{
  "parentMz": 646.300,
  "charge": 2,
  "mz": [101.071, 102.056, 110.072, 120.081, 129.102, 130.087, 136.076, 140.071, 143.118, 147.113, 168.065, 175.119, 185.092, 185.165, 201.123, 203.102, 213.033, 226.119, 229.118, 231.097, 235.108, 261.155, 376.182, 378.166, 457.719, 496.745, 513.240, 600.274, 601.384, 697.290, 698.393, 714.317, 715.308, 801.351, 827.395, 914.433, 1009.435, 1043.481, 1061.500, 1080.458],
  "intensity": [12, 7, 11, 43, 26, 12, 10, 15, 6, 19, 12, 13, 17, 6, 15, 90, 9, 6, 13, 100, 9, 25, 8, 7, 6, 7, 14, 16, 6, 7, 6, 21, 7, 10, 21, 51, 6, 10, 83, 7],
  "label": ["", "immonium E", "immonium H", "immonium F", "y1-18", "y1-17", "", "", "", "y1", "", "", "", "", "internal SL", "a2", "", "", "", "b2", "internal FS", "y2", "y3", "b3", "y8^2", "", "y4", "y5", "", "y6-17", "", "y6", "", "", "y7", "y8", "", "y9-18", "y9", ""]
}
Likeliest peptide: TEFSLNSHDNK (confidence 99%)
Chemical formula: C54H82N16O21
Explained intensity: 78%
Protein's organism: Danio rerio
Precursor neutral mass: 1290.585 Da

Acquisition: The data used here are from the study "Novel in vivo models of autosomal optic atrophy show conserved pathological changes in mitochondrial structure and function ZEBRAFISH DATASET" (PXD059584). Sample source (organism): Danio rerio. The proteins had been digested by trypsin. Source instrument: Q Exactive. Charge deconvolution was applied to those fragments whose charge was readable.